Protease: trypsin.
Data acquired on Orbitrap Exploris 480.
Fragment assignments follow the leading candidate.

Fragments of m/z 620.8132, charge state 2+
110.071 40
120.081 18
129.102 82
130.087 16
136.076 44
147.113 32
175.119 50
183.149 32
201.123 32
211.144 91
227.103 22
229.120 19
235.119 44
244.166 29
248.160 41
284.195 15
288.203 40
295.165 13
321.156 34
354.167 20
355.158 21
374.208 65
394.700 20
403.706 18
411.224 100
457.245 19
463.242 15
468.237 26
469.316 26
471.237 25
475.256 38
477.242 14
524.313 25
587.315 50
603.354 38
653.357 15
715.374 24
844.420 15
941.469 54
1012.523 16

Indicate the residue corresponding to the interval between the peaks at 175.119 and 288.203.
The gap comes to 113.084. The residue that fits is leucine or isoleucine (L/I), residue mass 113.084.

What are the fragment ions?
175.119 -> y1 +R, 288.203 -> y2 +L, 587.315 -> y5 +PSD, 715.374 -> y6 +Q, 844.420 -> y7 +E, 941.469 -> y8 +P, 471.237 -> y8(2+), 229.120 -> b2 +EV, 201.123 -> a2, 355.158 -> int. PEQ

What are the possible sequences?
EVAPEQPSDLR
Estimated probability: 0.99
Next best: none found

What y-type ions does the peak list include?
y1, y2, y5, y6, y7 and y8.

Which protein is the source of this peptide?
Matrix metalloproteinase-23 (MMP23B, O75900), residues 131 to 141.